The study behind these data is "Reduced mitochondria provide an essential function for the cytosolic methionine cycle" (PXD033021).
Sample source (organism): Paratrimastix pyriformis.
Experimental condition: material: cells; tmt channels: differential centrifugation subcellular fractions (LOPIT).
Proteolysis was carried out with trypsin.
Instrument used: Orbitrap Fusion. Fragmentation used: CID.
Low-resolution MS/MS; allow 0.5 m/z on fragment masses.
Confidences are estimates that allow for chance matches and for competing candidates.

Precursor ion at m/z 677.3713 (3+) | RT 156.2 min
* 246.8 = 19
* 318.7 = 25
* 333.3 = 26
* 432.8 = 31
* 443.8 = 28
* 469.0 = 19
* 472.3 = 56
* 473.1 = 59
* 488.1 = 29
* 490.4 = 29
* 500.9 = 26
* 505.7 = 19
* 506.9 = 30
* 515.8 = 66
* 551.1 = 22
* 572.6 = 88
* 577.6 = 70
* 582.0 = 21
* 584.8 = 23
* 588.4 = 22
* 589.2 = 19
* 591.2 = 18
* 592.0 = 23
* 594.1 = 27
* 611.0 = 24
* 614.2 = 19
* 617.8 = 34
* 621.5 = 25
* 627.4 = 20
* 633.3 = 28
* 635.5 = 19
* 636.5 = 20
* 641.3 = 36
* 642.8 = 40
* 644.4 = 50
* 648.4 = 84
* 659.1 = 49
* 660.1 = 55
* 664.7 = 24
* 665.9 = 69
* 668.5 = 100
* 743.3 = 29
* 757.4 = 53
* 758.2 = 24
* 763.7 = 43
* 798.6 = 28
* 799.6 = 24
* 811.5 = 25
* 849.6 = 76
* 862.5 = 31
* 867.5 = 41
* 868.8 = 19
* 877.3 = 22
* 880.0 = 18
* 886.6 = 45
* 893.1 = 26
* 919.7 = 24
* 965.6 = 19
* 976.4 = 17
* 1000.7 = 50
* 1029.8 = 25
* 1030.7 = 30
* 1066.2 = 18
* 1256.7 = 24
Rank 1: (+229.16)-MIVAIENPADVCIVSAR (confidence 0.90)
Modifications: a TMT 6/10/11-plex tag on the N-terminus | Formula: C85[13C]4H153N22[15N]O26S2 | Calculated mass: 2029.0903 Da | Precursor mass error: +0.9 ppm | Share of listed intensity explained: 29% | From protein: Small ribosomal subunit protein uS2 (PAPYR_6278, A0ABQ8UFG5) | Measured neutral mass: 2029.092 Da | Stretches of unproven order: M1-A4, P8-A9, C12-V14, A16-R17
Fragment assignments: {"333.3": "y3", "515.8": "y10²⁺", "584.8": "b9²⁺", "642.8": "b10²⁺", "644.4": "b4", "648.4": "y6", "757.4": "b5", "849.6": "b14²⁺", "862.5": "y8", "886.6": "b6", "893.1": "b15²⁺", "919.7": "b16-H2O²⁺", "1000.7": "b7", "1030.7": "y10", "1256.7": "y12-NH3"}